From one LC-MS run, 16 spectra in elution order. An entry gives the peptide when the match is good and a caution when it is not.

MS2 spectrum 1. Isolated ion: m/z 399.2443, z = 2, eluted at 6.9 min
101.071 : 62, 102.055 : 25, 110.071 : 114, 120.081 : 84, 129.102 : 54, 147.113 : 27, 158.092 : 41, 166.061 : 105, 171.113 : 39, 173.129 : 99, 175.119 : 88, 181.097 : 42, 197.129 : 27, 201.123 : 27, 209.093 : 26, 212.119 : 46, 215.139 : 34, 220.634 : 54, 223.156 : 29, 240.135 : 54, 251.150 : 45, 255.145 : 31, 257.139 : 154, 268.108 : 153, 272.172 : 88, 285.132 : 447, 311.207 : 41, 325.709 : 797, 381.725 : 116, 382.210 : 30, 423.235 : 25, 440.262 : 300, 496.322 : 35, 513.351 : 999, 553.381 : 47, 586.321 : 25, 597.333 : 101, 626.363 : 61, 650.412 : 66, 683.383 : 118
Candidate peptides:
1. LGSVPPAR via the M+1 peak [85%]
Elemental formula: C35H61N11O10; Explained intensity: 17%; Order not shown by the fragments: S3-V4, P5-A7
Matched peaks:
m/z 158.092: y1-NH3
m/z 171.113: b2
m/z 175.119: y1
m/z 212.119: y4-NH3++
m/z 220.634: y4++
m/z 240.135: b3-H2O
m/z 423.235: y4-NH3
m/z 440.262: y4
m/z 626.363: y6
m/z 683.383: y7

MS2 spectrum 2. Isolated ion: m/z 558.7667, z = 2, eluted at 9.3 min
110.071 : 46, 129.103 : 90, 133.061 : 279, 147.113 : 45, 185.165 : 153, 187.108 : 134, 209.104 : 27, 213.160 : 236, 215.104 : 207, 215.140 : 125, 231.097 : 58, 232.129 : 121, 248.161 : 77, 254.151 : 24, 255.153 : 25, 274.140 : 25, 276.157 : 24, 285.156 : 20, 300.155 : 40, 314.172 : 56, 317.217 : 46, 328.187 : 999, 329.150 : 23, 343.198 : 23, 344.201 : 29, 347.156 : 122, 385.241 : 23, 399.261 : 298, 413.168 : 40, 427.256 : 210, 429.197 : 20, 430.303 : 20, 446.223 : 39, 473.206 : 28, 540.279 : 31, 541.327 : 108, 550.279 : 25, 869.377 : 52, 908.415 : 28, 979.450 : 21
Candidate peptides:
1. HANHFFDTK [60%]
Matched peaks:
m/z 110.071: immonium H
m/z 129.103: y1-H2O
m/z 147.113: y1
m/z 209.104: b2
m/z 248.161: y2
m/z 869.377: b7
m/z 908.415: y7
m/z 979.450: y8

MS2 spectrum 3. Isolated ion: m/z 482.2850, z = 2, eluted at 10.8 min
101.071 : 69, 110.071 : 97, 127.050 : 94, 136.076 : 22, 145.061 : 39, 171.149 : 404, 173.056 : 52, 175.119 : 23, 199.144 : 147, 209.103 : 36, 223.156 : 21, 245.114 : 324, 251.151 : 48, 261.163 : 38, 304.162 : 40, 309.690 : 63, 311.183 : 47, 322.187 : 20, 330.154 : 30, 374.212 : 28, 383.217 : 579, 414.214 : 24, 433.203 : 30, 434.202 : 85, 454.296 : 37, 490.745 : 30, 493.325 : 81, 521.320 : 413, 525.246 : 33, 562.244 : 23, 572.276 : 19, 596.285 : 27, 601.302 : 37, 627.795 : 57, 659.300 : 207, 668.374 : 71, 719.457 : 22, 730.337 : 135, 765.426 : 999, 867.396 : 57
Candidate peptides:
1. VVPGRPIPE [25%]
Matched peaks:
m/z 171.149: a2
m/z 199.144: b2
m/z 245.114: y2
m/z 311.183: int. PGR
m/z 374.212: y7-H2O++
m/z 383.217: y7++
m/z 521.320: int. PGRPI
m/z 668.374: y6
m/z 719.457: b7
m/z 765.426: y7

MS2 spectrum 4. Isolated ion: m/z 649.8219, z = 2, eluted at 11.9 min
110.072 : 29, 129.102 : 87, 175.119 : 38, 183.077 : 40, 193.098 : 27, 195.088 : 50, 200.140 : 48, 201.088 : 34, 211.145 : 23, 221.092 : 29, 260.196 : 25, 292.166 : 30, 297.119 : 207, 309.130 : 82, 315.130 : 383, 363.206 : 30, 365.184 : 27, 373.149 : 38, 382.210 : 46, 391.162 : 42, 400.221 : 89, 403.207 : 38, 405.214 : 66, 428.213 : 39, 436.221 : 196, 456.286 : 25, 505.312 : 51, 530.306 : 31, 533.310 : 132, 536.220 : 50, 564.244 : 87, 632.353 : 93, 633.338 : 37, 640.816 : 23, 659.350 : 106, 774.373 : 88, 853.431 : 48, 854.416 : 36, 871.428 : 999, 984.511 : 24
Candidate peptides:
1. EANIPN[+0.9840]ENIQR [99%]
Elemental formula: C53H87N17O21; Precursor mass error: +2.3 ppm; Explained intensity: 65%; Order not shown by the fragments: E1-A2, N8-Q10
Matched peaks:
m/z 175.119: y1
m/z 183.077: b2-H2O
m/z 201.088: b2
m/z 211.145: int. IP
m/z 297.119: b3-H2O
m/z 315.130: b3
m/z 400.221: a4
m/z 428.213: b4
m/z 436.221: y7++
m/z 530.306: y4
m/z 640.816: precursor-H2O++
m/z 659.350: y5
m/z 774.373: y6
m/z 871.428: y7
m/z 984.511: y8

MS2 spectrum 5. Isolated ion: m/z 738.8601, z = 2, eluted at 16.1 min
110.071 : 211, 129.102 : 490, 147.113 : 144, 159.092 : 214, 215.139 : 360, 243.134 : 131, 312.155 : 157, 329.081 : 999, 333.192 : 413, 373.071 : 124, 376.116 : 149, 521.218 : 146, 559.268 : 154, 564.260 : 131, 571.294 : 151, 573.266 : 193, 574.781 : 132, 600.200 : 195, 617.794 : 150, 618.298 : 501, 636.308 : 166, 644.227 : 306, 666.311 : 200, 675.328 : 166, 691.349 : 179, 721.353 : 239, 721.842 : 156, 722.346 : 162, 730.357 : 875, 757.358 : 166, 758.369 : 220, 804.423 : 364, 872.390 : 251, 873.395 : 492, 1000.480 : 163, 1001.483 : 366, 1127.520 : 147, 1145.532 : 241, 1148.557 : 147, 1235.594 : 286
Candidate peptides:
1. ELSFKDGETHWK [99%]
Elemental formula: C67H97N17O21; Precursor mass error: +0.8 ppm; Explained intensity: 38%; Cleavage: one end was not made by the enzyme; Order not shown by the fragments: E1-L2, S3-F4, G7-E8, T9-H10
Matched peaks:
m/z 110.071: immonium H
m/z 129.102: y1-H2O
m/z 147.113: y1
m/z 159.092: immonium W
m/z 215.139: a2
m/z 243.134: b2
m/z 312.155: b3-H2O
m/z 333.192: y2
m/z 564.260: b10-NH3++
m/z 571.294: y4
m/z 617.794: y10++
m/z 730.357: precursor-NH3++
m/z 757.358: y6
m/z 872.390: y7
m/z 1000.480: y8

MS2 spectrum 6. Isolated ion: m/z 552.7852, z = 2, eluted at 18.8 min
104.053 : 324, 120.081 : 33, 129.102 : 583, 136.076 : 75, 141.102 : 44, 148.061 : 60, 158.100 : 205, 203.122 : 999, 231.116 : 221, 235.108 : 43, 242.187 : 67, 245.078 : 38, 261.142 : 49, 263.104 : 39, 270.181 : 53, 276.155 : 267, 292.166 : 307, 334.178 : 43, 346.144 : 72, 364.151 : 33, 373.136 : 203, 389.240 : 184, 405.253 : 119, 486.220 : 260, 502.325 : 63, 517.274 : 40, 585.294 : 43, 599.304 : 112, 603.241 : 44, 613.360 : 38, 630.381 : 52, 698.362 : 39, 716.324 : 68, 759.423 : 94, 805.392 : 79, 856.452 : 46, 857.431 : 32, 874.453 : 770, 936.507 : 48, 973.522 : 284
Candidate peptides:
1. MVDEQLLKE [99%]
Elemental formula: C47H81N11O17S; Precursor mass error: +2.3 ppm; Explained intensity: 67%; Cleavage: one end was not made by the enzyme; Order not shown by the fragments: none
Matched peaks:
m/z 104.053: immonium M
m/z 148.061: y1
m/z 203.122: a2
m/z 231.116: b2
m/z 242.187: int. LK
m/z 245.078: int. DE
m/z 276.155: y2
m/z 346.144: b3
m/z 373.136: int. DEQ
m/z 389.240: y3
m/z 486.220: int. DEQL
m/z 502.325: y4
m/z 603.241: b5
m/z 613.360: y5-NH3
m/z 630.381: y5
m/z 716.324: b6
m/z 759.423: y6
m/z 857.431: y7-NH3
m/z 874.453: y7
m/z 973.522: y8

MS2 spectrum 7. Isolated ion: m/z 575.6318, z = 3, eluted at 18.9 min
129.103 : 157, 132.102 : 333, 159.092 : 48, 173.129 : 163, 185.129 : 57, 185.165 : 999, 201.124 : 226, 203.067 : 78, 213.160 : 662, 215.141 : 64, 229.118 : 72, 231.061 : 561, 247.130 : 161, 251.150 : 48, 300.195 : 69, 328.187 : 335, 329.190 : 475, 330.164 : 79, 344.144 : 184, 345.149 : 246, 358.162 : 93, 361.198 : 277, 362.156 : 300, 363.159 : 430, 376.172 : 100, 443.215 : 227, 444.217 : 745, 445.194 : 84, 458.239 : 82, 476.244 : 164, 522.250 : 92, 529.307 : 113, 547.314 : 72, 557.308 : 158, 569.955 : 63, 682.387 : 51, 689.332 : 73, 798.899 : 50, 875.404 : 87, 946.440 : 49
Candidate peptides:
1. KAAKPGEPAWDSPWGK [90%]
Elemental formula: C80H117N21O22; Precursor mass error: +3.1 ppm; Explained intensity: 7%; Cleavage: one end was not made by the enzyme; Order not shown by the fragments: A2-E7, W10-K16
Matched peaks:
m/z 129.103: y1-H2O
m/z 159.092: immonium W
m/z 522.250: y9++
m/z 569.955: precursor-NH3+++
m/z 682.387: b7
m/z 798.899: y15++
m/z 875.404: y7
m/z 946.440: y8

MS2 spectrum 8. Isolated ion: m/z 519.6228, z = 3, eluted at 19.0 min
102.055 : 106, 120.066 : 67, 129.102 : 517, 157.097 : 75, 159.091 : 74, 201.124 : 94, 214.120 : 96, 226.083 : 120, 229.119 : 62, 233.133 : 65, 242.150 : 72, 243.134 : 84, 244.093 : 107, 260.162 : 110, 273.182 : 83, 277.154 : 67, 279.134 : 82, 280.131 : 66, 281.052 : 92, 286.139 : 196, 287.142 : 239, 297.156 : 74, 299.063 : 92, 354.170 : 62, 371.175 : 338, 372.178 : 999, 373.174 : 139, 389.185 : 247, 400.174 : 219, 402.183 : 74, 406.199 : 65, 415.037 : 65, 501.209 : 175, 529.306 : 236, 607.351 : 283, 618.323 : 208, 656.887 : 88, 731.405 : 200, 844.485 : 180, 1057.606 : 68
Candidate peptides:
1. ENVGVGGVLLADREK via the M+1 peak [90%]
Elemental formula: C66H114N20O23; Explained intensity: 35%; Order not shown by the fragments: E1-N2, G4-V5, G6-V8, A11-K15
Matched peaks:
m/z 102.055: a1
m/z 129.102: y1-H2O
m/z 214.120: int. GVG
m/z 226.083: b2-H2O
m/z 244.093: b2
m/z 529.306: y10++
m/z 607.351: y12++
m/z 618.323: y5
m/z 656.887: y13++
m/z 731.405: y6
m/z 844.485: y7
m/z 1057.606: y10

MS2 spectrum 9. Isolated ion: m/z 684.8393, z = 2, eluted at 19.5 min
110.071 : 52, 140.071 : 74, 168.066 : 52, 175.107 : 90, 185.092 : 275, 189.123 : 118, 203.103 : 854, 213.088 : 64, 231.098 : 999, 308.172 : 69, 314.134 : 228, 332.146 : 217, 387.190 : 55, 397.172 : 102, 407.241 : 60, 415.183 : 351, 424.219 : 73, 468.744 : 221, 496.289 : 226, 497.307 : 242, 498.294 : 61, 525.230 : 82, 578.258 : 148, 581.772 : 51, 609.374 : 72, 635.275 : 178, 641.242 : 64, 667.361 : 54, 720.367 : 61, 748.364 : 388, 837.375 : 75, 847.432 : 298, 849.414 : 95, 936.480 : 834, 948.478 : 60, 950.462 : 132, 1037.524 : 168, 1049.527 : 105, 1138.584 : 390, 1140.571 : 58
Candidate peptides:
1. TETTPDDIHGIVA [99%]
Elemental formula: C58H93N15O23; Precursor mass error: +5.2 ppm; Explained intensity: 69%; Cleavage: one end was not made by the enzyme; Order not shown by the fragments: T1-E2, P5-D7, H9-I11, V12-A13
Matched peaks:
m/z 110.071: immonium H
m/z 189.123: y2
m/z 203.103: a2
m/z 213.088: b2-H2O
m/z 231.098: b2
m/z 308.172: int. IHG
m/z 314.134: b3-H2O
m/z 332.146: b3
m/z 407.241: int. HGIV
m/z 415.183: b4-H2O
m/z 468.744: y9++
m/z 496.289: y5
m/z 525.230: b10-H2O++
m/z 578.258: int. PDDIH
m/z 581.772: b11-H2O++
m/z 609.374: y6
m/z 635.275: int. PDDIHG
m/z 936.480: y9
m/z 1037.524: y10
m/z 1138.584: y11

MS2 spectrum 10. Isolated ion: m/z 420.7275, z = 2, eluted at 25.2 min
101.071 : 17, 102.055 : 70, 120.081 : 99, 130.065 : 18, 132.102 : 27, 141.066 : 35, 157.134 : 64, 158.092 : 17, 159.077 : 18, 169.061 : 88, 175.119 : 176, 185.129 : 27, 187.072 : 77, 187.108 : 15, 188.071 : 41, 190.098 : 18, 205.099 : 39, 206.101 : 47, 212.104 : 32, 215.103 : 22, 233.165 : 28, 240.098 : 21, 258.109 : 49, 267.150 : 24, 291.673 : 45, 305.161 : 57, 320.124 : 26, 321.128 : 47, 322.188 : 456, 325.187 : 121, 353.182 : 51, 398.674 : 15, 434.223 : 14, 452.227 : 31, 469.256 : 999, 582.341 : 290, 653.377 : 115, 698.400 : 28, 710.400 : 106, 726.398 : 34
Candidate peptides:
1. EGALFFR via the M+1 peak [99%]
Elemental formula: C40H58N10O10; Explained intensity: 82%; Order not shown by the fragments: none
Matched peaks:
m/z 102.055: a1
m/z 120.081: immonium F
m/z 157.134: int. AL-CO
m/z 158.092: y1-NH3
m/z 159.077: a2
m/z 169.061: b2-H2O
m/z 175.119: y1
m/z 185.129: int. AL
m/z 187.072: b2
m/z 240.098: b3-H2O
m/z 258.109: b3
m/z 291.673: y4++
m/z 305.161: y2-NH3
m/z 322.188: y2
m/z 353.182: b4-H2O
m/z 452.227: y3-NH3
m/z 469.256: y3
m/z 582.341: y4
m/z 653.377: y5
m/z 710.400: y6

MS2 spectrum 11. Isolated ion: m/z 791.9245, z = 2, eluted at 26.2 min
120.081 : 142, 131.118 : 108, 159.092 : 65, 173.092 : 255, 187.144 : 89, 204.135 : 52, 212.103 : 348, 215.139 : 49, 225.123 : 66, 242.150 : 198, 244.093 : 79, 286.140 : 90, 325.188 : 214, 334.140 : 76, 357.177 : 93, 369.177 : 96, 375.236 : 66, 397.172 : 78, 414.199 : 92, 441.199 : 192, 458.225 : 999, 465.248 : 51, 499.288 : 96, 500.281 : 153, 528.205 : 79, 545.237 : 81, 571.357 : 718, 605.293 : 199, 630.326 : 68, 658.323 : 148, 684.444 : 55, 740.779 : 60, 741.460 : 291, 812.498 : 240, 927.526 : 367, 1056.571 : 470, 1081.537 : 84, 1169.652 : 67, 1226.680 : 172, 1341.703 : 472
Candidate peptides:
1. LQDGLEDAGIPVTVR [99%]
Elemental formula: C68H115N19O24; Precursor mass error: -1.1 ppm; Explained intensity: 49%; Cleavage: one end was not made by the enzyme; Order not shown by the fragments: L1-Q2, P11-V12, T13-R15
Matched peaks:
m/z 225.123: b2-NH3
m/z 242.150: b2
m/z 244.093: int. QD
m/z 286.140: int. DGL
m/z 357.177: b3
m/z 375.236: y3
m/z 397.172: b4-NH3
m/z 414.199: b4
m/z 571.357: y5
m/z 684.444: y6
m/z 741.460: y7
m/z 812.498: y8
m/z 927.526: y9
m/z 1056.571: y10
m/z 1169.652: y11
m/z 1226.680: y12
m/z 1341.703: y13

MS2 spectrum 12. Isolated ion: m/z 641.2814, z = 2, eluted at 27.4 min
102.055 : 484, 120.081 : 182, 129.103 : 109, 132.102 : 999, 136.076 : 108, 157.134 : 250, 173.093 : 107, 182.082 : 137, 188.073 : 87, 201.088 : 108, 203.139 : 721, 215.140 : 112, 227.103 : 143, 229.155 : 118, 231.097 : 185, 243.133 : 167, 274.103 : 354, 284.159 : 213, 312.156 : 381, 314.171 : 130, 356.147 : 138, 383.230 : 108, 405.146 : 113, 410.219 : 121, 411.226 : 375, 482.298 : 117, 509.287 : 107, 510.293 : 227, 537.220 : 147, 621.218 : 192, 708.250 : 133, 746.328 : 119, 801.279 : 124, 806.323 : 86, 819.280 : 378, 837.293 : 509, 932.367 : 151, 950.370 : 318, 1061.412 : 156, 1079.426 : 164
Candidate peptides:
1. SGEMTDSEIEAI [99%]
Elemental formula: C51H84N12O24S; Precursor mass error: +3.1 ppm; Explained intensity: 60%; Cleavage: one end was not made by the enzyme; Order not shown by the fragments: S1-E3, T5-D6
Matched peaks:
m/z 102.055: immonium E
m/z 132.102: y1
m/z 173.093: int. EA-CO
m/z 201.088: int. EA
m/z 203.139: y2
m/z 215.140: int. EI-CO
m/z 243.133: int. EI
m/z 274.103: b3
m/z 314.171: y3-H2O
m/z 405.146: b4
m/z 621.218: b6
m/z 708.250: b7
m/z 819.280: b8-H2O
m/z 837.293: b8
m/z 932.367: b9-H2O
m/z 950.370: b9
m/z 1061.412: b10-H2O
m/z 1079.426: b10

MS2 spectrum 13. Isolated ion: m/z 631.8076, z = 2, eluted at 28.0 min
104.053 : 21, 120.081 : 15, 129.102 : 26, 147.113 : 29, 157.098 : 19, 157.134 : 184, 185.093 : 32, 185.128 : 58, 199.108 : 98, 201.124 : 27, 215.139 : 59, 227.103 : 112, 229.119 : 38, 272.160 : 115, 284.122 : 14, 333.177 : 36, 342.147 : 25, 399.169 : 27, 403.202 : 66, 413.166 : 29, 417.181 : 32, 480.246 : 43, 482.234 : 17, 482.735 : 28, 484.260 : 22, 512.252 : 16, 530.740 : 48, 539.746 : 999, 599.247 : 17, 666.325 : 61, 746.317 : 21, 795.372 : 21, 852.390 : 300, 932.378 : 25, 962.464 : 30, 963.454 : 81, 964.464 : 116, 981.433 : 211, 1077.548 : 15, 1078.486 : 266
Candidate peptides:
1. ALPEGEWFGEK [99%]
Elemental formula: C59H83N13O18; Precursor mass error: +2.2 ppm; Explained intensity: 76%; Cleavage: one end was not made by the enzyme; Order not shown by the fragments: A1-L2, G9-E10
Matched peaks:
m/z 120.081: immonium F
m/z 129.102: y1-H2O
m/z 147.113: y1
m/z 157.134: a2
m/z 185.128: b2
m/z 199.108: int. PE-CO
m/z 227.103: int. PE
m/z 284.122: int. PEG
m/z 333.177: y3
m/z 413.166: int. PEGE
m/z 480.246: y4
m/z 530.740: y9-H2O++
m/z 539.746: y9++
m/z 599.247: int. PEGEW
m/z 666.325: y5
m/z 746.317: int. PEGEWF
m/z 795.372: y6
m/z 852.390: y7
m/z 981.433: y8
m/z 1078.486: y9

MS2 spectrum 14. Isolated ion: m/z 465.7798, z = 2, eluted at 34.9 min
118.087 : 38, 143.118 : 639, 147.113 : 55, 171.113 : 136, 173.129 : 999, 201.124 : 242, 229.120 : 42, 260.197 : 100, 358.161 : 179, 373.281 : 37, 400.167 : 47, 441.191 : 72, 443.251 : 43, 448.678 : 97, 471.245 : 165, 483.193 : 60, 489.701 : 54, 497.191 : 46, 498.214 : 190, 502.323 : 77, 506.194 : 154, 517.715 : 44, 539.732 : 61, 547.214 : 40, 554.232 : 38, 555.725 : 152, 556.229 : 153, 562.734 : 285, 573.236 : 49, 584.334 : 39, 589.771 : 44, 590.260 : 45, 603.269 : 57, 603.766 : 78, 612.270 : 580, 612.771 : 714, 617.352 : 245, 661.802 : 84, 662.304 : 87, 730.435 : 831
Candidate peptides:
1. SLLDEIIK [99%]
Elemental formula: C42H75N9O14; Precursor mass error: +1.8 ppm; Explained intensity: 41%; Cleavage: one end was not made by the enzyme; Order not shown by the fragments: S1-L2
Matched peaks:
m/z 147.113: y1
m/z 173.129: a2
m/z 201.124: b2
m/z 260.197: y2
m/z 358.161: int. LDE
m/z 373.281: y3
m/z 471.245: int. LLDE
m/z 502.323: y4
m/z 617.352: y5
m/z 730.435: y6

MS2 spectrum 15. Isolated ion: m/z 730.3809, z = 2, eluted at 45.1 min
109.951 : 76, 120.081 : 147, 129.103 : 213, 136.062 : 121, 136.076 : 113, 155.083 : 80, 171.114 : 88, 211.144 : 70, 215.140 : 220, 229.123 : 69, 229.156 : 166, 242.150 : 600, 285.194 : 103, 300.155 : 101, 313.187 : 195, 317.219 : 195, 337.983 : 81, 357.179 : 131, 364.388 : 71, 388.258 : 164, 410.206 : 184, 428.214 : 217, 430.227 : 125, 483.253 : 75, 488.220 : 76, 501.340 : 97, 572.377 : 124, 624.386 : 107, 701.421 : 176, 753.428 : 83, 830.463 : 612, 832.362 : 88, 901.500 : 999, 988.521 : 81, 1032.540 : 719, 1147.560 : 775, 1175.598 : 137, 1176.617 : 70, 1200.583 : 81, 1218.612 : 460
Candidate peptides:
1. AGLAN[+0.9840]MAEEALAGLK [99%]
Elemental formula: C62H106N16O22S; Precursor mass error: +5.8 ppm; Explained intensity: 74%; Order not shown by the fragments: A1-L3, G13-K15
Matched peaks:
m/z 129.103: y1-H2O
m/z 171.114: int. GL
m/z 242.150: b3
m/z 285.194: a4
m/z 300.155: int. LAN[+0.9840]
m/z 313.187: b4
m/z 317.219: y3
m/z 357.179: int. GLAN[+0.9840]
m/z 388.258: y4
m/z 410.206: b5-H2O
m/z 428.214: b5
m/z 501.340: y5
m/z 572.377: y6
m/z 701.421: y7
m/z 830.463: y8
m/z 901.500: y9
m/z 1032.540: y10
m/z 1147.560: y11
m/z 1218.612: y12

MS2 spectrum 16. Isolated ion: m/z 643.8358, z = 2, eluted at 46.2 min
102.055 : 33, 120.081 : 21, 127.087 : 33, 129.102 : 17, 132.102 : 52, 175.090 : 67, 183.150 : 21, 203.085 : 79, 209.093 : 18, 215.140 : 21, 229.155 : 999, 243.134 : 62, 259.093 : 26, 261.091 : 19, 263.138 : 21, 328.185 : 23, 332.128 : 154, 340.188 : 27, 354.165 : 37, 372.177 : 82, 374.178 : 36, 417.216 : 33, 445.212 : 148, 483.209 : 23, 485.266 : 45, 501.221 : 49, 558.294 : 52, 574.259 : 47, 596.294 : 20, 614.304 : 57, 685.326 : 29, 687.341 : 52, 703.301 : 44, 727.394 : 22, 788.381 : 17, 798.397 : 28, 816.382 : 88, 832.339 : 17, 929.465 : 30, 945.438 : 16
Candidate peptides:
1. AMEIIEELEPL [99%]
Elemental formula: C57H95N11O20S; Precursor mass error: +7.4 ppm; Explained intensity: 81%; Cleavage: one end was not made by the enzyme; Order not shown by the fragments: A1-M2
Matched peaks:
m/z 102.055: immonium E
m/z 132.102: y1
m/z 175.090: a2
m/z 203.085: b2
m/z 215.140: int. EI-CO
m/z 229.155: y2
m/z 243.134: int. EI
m/z 259.093: int. EE
m/z 261.091: int. ME
m/z 332.128: b3
m/z 340.188: y3-H2O
m/z 354.165: int. IEE-H2O
m/z 372.177: int. IEE
m/z 374.178: int. MEI
m/z 417.216: a4
m/z 445.212: b4
m/z 501.221: int. EELE
m/z 558.294: b5
m/z 687.341: b6
m/z 816.382: b7
m/z 929.465: b8

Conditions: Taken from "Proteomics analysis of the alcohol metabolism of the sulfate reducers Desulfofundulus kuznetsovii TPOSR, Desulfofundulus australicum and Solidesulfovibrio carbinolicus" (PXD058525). Sample conditions: organism: Desulfofundulus kuznetsovii; strain: TPOSR; material: cells; genotype: wild type; treatment: electron donor: butanol; dose: 5 mM; medium: sulfate basal medium with cobalt and vitamin B12; time: mid-exponential phase; setting: 55 °C. Cleaved with trypsin. Instrument and fragmentation method: Orbitrap Exploris 480, HCD.